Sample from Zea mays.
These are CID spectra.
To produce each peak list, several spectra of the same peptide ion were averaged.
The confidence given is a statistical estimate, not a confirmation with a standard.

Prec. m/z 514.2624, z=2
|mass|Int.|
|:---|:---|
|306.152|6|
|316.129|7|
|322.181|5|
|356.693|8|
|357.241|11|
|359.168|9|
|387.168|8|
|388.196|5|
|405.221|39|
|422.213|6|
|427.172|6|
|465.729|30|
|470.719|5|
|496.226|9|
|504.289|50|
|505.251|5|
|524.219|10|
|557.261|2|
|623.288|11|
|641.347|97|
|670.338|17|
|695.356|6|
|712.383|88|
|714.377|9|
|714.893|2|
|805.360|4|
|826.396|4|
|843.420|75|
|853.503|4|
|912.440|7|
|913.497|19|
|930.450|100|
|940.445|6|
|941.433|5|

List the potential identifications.
PSMAHVVMR
Chance of being right: 99%

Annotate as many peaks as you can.
306.15 y2
316.13 b3
356.69 y6++
359.17 a4
387.17 b4
388.20 y3-NH3
405.22 y3
422.21 y7++
427.17 int SMAH
465.73 y8++
496.23 a5
504.29 y4
505.25 precursor-H2O++
524.22 b5
623.29 b6
641.35 y5
695.36 y6-NH3
712.38 y6
826.40 y7-NH3
843.42 y7
912.44 y8-H2O
930.45 y8